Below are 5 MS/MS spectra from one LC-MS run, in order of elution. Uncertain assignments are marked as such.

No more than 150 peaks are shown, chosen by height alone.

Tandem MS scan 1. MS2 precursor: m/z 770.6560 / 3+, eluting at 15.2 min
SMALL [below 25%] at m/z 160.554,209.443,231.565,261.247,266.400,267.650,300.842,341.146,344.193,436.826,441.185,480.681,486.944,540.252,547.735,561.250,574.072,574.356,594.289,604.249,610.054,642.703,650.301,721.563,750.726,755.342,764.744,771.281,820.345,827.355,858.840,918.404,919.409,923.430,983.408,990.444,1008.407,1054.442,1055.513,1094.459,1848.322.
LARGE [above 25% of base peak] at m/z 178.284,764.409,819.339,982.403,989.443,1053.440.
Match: TNKYSPENC[Carbamidomethyl]YAYSQYM[Oxidation]M[Oxidation]K
Est. probability: 90%
Interpreted peaks: 341.146 internal PEN | 344.193 b3 | 441.185 y3 | 540.252 y4-CH4SO | 547.735 b9²⁺ | 594.289 b5 | 604.249 y4 | 755.342 y6-CH4SO | 819.339 y6 | 820.345 y6 iso1 | 858.840 y13²⁺ | 918.404 y7-CH4SO | 919.409 y7-CH4SO iso1 | 982.403 y7 | 983.408 y7 iso1 | 989.443 y8-CH4SO | 990.444 y8-CH4SO iso1 | 1053.440 y8 | 1054.442 y8 iso1 | 1094.459 b9

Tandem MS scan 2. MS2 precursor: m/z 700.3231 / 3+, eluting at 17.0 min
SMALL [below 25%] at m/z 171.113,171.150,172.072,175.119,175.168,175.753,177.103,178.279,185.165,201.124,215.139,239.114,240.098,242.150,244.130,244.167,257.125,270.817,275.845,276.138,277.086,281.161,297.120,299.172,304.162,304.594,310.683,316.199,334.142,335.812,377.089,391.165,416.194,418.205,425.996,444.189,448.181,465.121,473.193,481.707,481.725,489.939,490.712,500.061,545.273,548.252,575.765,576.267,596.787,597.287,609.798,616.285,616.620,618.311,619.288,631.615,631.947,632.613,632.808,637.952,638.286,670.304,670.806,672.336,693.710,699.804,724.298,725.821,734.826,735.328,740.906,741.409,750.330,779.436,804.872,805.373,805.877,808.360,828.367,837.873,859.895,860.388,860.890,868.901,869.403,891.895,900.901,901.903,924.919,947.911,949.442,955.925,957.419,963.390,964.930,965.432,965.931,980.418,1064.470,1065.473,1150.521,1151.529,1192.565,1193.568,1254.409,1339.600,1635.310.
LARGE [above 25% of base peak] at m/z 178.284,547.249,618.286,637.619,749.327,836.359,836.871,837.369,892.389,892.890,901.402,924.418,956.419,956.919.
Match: GIQQGFEM[Oxidation]KDLSMAENER
Est. probability: 99%
Interpreted peaks: 171.113 b2 | 175.119 y1 | 201.124 internal LS | 242.150 internal IQ | 244.130 internal KD | 257.125 internal QQ | 276.138 internal M[Oxidation]K | 277.086 internal EM[Oxidation] | 281.161 b3-H2O | 299.172 b3 | 304.162 y2 | 334.142 internal GFE | 391.165 internal M[Oxidation]KD | 418.205 y3 | 547.249 y4 | 548.252 y4 iso1 | 575.765 b10²⁺ | 576.267 b10²⁺ iso1 | 596.787 y10²⁺ | 597.287 y10²⁺ iso1 | 618.286 y5 | 619.288 y5 iso1 | 670.304 y11²⁺ | 670.806 y11²⁺ iso1 | 725.821 y12-H2O²⁺ | 734.826 y12²⁺ | 735.328 y12²⁺ iso1 | 749.327 y6 | 750.330 y6 iso1 | 804.872 y14-CH4SO²⁺ | 805.373 y14-CH4SO²⁺ iso1 | 805.877 y14-CH4SO²⁺ iso2 | 808.360 y13²⁺ | 836.359 y7 | 836.871 y14²⁺ | 837.369 y14²⁺ iso1 | 837.873 y14²⁺ iso2 | 868.901 y15-CH4SO²⁺ | 869.403 y15-CH4SO²⁺ iso1 | 891.895 y15-H2O²⁺ | 892.389 y15-NH3²⁺ | 892.890 y15-NH3²⁺ iso1 | 900.901 y15²⁺ | 901.402 y15²⁺ iso1 | 901.903 y15²⁺ iso2 | 949.442 y8 | 955.925 y16-H2O²⁺ | 956.419 y16-NH3²⁺ | 956.919 y16-NH3²⁺ iso1 | 957.419 y16-NH3²⁺ iso2 | 964.930 y16²⁺ | 965.432 y16²⁺ iso1 | 965.931 y16²⁺ iso2 | 1064.470 y9 | 1065.473 y9 iso1 | 1150.521 b10 | 1151.529 b10 iso1 | 1192.565 y10 | 1193.568 y10 iso1 | 1339.600 y11

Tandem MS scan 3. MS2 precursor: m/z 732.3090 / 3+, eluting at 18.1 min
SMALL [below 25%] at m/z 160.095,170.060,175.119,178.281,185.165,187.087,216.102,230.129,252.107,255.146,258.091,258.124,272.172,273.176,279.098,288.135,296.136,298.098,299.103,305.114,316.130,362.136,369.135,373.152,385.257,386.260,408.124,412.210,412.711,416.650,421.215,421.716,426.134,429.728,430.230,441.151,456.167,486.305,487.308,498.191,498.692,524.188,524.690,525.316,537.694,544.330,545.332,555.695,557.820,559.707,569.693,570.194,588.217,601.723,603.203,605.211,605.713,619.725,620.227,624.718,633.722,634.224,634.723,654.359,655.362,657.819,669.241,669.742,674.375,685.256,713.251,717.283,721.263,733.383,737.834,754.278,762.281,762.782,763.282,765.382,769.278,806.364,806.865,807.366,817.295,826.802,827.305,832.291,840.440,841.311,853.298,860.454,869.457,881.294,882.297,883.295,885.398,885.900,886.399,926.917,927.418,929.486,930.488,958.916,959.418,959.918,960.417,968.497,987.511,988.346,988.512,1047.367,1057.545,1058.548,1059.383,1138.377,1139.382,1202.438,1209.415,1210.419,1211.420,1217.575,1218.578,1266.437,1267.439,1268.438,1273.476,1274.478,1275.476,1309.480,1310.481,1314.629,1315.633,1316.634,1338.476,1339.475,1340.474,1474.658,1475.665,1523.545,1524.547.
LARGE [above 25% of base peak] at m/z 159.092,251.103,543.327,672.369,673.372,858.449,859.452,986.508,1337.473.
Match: DYM[Oxidation]SAHC[Carbamidomethyl]PC[Carbamidomethyl]AGAWEGTLPR
Est. probability: 99%
Interpreted peaks: 159.092 imm W | 160.095 imm W iso1 | 175.119 y1 | 230.129 internal AW-CO | 251.103 a2 | 252.107 a2 iso1 | 255.146 y2-NH3 | 258.091 internal C[Carbamidomethyl]P | 258.124 internal AW | 272.172 y2 | 273.176 y2 iso1 | 279.098 b2 | 288.135 internal WE-CO | 296.136 internal SAH | 298.098 internal HC[Carbamidomethyl] | 316.130 internal WE | 362.136 b3-CH4SO | 369.135 internal AHC[Carbamidomethyl] | 373.152 internal WEG | 385.257 y3 | 386.260 y3 iso1 | 408.124 b3-H2O | 421.215 y7-NH3²⁺ | 421.716 y7-NH3²⁺ iso1 | 426.134 b3 | 429.728 y7²⁺ | 430.230 y7²⁺ iso1 | 441.151 b7²⁺ | 456.167 internal SAHC[Carbamidomethyl] | 486.305 y4 | 487.308 y4 iso1 | 525.316 y5-H2O | 543.327 y5 | 544.330 y5 iso1 | 545.332 y5 iso2 | 569.693 b9²⁺ | 570.194 b9²⁺ iso1 | 605.211 b10²⁺ | 605.713 b10²⁺ iso1 | 624.718 b11-H2O²⁺ | 633.722 b11²⁺ | 634.224 b11²⁺ iso1 | 634.723 b11²⁺ iso2 | 654.359 y6-H2O | 655.362 y6-H2O iso1 | 657.819 y12²⁺ | 669.241 b12²⁺ | 669.742 b12²⁺ iso1 | 672.369 y6 | 673.372 y6 iso1 | 674.375 y6 iso2 | 721.263 b6 | 737.834 y13²⁺ | 762.281 b13²⁺ | 762.782 b13²⁺ iso1 | 763.282 b13²⁺ iso2 | 806.364 y14²⁺ | 806.865 y14²⁺ iso1 | 807.366 y14²⁺ iso2 | 817.295 b7-CH4SO | 826.802 b14²⁺ | 827.305 b14²⁺ iso1 | 840.440 y7-H2O | 853.298 a7 | 858.449 y7 | 859.452 y7 iso1 | 860.454 y7 iso2 | 881.294 b7 | 882.297 b7 iso1 | 883.295 b7 iso2 | 885.398 y16²⁺ | 885.900 y16²⁺ iso1 | 886.399 y16²⁺ iso2 | 926.917 y17-CH4SO²⁺ | 927.418 y17-CH4SO²⁺ iso1 | 929.486 y8 | 930.488 y8 iso1 | 958.916 y17²⁺ | 959.418 y17²⁺ iso1 | 959.918 y17²⁺ iso2 | 960.417 y17²⁺ iso3 | 968.497 y9-H2O | 986.508 y9 | 987.511 y9 iso1 | 988.512 y9 iso2 | 1057.545 y10 | 1058.548 y10 iso1 | 1138.377 b9 | 1139.382 b9 iso1 | 1202.438 b11-CH4SO | 1209.415 b10 | 1210.419 b10 iso1 | 1211.420 b10 iso2 | 1217.575 y11 | 1218.578 y11 iso1 | 1266.437 b11 | 1267.439 b11 iso1 | 1268.438 b11 iso2 | 1273.476 b12-CH4SO | 1274.478 b12-CH4SO iso1 | 1275.476 b12-CH4SO iso2 | 1309.480 a12 | 1310.481 a12 iso1 | 1314.629 y12 | 1315.633 y12 iso1 | 1316.634 y12 iso2 | 1337.473 b12 | 1338.476 b12 iso1 | 1339.475 b12 iso2 | 1340.474 b12 iso3 | 1474.658 y13 | 1475.665 y13 iso1 | 1523.545 b13 | 1524.547 b13 iso1

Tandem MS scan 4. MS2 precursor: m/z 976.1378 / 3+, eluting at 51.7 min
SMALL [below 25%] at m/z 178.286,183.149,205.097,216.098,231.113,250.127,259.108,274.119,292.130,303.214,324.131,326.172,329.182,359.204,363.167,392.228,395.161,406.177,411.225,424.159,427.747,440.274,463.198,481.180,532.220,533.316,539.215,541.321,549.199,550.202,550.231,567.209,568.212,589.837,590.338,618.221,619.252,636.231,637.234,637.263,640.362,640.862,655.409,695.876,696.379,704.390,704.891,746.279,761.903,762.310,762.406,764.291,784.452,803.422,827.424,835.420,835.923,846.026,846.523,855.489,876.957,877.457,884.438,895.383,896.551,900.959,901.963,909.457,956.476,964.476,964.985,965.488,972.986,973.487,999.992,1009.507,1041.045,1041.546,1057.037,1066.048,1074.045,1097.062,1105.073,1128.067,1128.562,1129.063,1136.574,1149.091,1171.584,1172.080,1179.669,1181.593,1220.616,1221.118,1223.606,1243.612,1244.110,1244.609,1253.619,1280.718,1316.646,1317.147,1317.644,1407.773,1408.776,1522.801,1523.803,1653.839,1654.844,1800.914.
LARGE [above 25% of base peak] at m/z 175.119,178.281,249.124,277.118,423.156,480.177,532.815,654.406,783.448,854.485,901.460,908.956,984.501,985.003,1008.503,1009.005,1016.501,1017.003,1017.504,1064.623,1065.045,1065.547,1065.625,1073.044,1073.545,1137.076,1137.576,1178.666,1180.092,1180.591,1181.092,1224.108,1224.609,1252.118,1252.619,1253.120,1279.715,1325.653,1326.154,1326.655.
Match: EFFGSSQLSQFMDQNNPLSEVTHKR
Est. probability: 45%
Close rivals: EFFGSSQLSQFMDQANPLDELTHKR as its M+1 isotope 40%
The fragments do not clearly separate these candidates.
Interpreted peaks (best match): 175.119 y1 | 249.124 a2 | 250.127 a2 iso1 | 259.108 b2-H2O | 274.119 internal FGS-H2O | 277.118 b2 | 292.130 internal FGS | 303.214 y2 | 329.182 internal SQL | 363.167 internal SQF | 406.177 b3-H2O | 440.274 y3 | 463.198 b4-H2O | 541.321 y4 | 550.231 b5-H2O | 637.263 b6-H2O | 1128.067 y19-NH3²⁺ | 1128.562 y19-NH3²⁺ iso1 | 1129.063 y19-NH3²⁺ iso2 | 1136.574 y19²⁺ | 1137.076 y19²⁺ iso1 | 1137.576 y19²⁺ iso2 | 1171.584 y20-NH3²⁺ | 1172.080 y20-NH3²⁺ iso1 | 1180.092 y20²⁺ | 1180.591 y20²⁺ iso1 | 1181.092 y20²⁺ iso2 | 1181.593 y20²⁺ iso3 | 1223.606 y21²⁺ | 1224.108 y21²⁺ iso1 | 1224.609 y21²⁺ iso2 | 1243.612 y22-NH3²⁺ | 1244.110 y22-NH3²⁺ iso1 | 1244.609 y22-NH3²⁺ iso2 | 1252.118 y22²⁺ | 1252.619 y22²⁺ iso1 | 1253.120 y22²⁺ iso2 | 1253.619 y22²⁺ iso3 | 1316.646 y23-H2O²⁺ | 1317.147 y23-NH3²⁺ | 1317.644 y23-NH3²⁺ iso1 | 1325.653 y23²⁺ | 1326.154 y23²⁺ iso1 | 1326.655 y23²⁺ iso2

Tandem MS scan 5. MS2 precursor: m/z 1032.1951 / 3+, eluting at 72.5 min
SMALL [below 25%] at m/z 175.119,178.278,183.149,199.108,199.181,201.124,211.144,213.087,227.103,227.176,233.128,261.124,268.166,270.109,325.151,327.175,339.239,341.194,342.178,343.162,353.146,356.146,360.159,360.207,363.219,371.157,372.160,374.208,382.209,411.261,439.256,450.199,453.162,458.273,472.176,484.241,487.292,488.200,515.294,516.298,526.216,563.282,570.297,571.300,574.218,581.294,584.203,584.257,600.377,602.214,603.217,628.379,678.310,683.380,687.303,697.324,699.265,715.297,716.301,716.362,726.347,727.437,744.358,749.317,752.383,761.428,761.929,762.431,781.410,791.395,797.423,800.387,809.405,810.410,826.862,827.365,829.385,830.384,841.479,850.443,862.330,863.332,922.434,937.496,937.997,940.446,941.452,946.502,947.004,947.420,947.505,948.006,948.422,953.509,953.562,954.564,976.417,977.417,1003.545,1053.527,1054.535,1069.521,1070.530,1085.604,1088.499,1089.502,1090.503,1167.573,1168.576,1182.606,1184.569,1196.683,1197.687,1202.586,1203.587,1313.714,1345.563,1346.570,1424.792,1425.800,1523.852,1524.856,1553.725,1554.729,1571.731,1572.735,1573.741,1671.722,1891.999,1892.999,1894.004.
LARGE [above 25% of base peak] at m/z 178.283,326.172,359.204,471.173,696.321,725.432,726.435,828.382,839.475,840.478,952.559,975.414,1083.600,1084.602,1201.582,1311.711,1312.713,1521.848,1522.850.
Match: LVPEEDM[Oxidation]PYLPDGTPIDIMLNPLGVPSR
Est. probability: 90%
Interpreted peaks: 175.119 y1 | 183.149 internal LP-CO | 199.108 internal TP | 211.144 internal LP | 213.087 internal PD | 227.103 internal PE | 233.128 internal PY-CO | 261.124 internal PY | 268.166 internal PLG | 270.109 internal PDG | 326.172 internal VPE | 327.175 internal VPE iso1 | 341.194 y3-H2O | 342.178 y3-NH3 | 356.146 internal PEE | 359.204 y3 | 360.159 internal DIM | 360.207 y3 iso1 | 363.219 y7²⁺ | 371.157 internal PDGT | 372.160 internal PDGT iso1 | 374.208 internal PYL | 382.209 internal NPLG | 411.261 a4 | 439.256 b4 | 458.273 y4 | 471.173 internal PEED | 472.176 internal PEED iso1 | 515.294 y5 | 516.298 y5 iso1 | 570.297 internal PIDIM | 571.300 internal PIDIM iso1 | 581.294 internal PDGTPI | 628.379 y6 | 683.380 internal PIDIML | 725.432 y7 | 726.435 y7 iso1 | 727.437 y7 iso2 | 761.428 y14²⁺ | 761.929 y14²⁺ iso1 | 762.431 y14²⁺ iso2 | 839.475 y8 | 840.478 y8 iso1 | 841.479 y8 iso2 | 937.496 y18-H2O²⁺ | 937.997 y18-H2O²⁺ iso1 | 946.502 y18²⁺ | 947.004 y18²⁺ iso1 | 947.505 y18²⁺ iso2 | 948.006 y18²⁺ iso3 | 952.559 y9 | 953.562 y9 iso1 | 954.564 y9 iso2 | 1083.600 y10 | 1084.602 y10 iso1 | 1085.604 y10 iso2 | 1196.683 y11 | 1197.687 y11 iso1 | 1311.711 y12 | 1312.713 y12 iso1 | 1313.714 y12 iso2 | 1424.792 y13 | 1425.800 y13 iso1 | 1521.848 y14 | 1522.850 y14 iso1 | 1523.852 y14 iso2 | 1524.856 y14 iso3 | 1891.999 y18 | 1892.999 y18 iso1 | 1894.004 y18 iso2

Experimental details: Crosslinking mass spectrometry was used to probe how binding of the delta subunit and HelD reshapes Bacillus subtilis RNA polymerase. RNAP purified from a helD/rpoE deletion strain was assembled alone, with delta, with HelD, or with both. Each complex was crosslinked with sulfo-SDA and analysed unfractionated and as size-exclusion fractions enriched for crosslinked peptides. Sulfo-SDA photo-crosslinking, SDS-PAGE band excision, in-gel digestion, StageTip desalting; 10% injected directly, 90% SEC-fractionated (Superdex Peptide); C18 nanoLC, Orbitrap Fusion Lumos DDA, HCD, charge 3-7+. The sample: organism: Bacillus subtilis; material: purified RNA polymerase complex; genotype: RNAP from helD and rpoE (delta) deletion strain; treatment: HelD added; extract: SEC-enriched crosslinked peptides; fraction: SEC fraction 5. For digestion, trypsin was used. Data acquired on Orbitrap Fusion Lumos.